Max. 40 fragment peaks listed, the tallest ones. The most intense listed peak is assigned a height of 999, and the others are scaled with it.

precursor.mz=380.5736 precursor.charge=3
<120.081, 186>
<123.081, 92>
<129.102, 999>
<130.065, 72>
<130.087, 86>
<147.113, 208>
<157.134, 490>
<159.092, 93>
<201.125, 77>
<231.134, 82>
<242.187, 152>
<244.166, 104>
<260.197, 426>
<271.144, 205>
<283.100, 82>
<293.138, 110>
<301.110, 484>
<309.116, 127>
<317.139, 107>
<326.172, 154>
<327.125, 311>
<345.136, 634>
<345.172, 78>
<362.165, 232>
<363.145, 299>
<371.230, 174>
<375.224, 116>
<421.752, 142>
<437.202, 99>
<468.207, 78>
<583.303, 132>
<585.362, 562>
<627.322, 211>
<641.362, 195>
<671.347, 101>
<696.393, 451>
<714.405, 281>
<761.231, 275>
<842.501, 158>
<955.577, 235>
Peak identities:
y1 +K	147.113
y2 +L	260.197
y3 +D	375.224
y5 +PI	585.362
y6 +E	714.405
y7 +K	842.501
y7^2+	421.752
y8 +I	955.577
y1-H2O	129.102
y1-NH3	130.087
y2-H2O	242.187
y6-H2O	696.393
a2	157.134
int. PID	326.172
int. IKE	371.230
Rank 1: AIIKEPIDLK, probability 0.99
Elemental formula: C53H94N12O15 | Monoisotopic mass: 1138.6962 Da | Intensity explained: 51% | Bond coverage: 7 of 9 | Species: Homo sapiens | Residues the ladder does not order: A1-I2, P6-I7

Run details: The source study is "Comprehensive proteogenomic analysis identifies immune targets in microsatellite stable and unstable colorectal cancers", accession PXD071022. Source species: Homo sapiens. Experimental condition: material: primary tumor tissue (colon); clinical group: colorectal adenocarcinoma; extract: HLA class I peptides (W6/32 immunoprecipitation). Undigested sample; no protease applied. Which instrument? Orbitrap Ascend.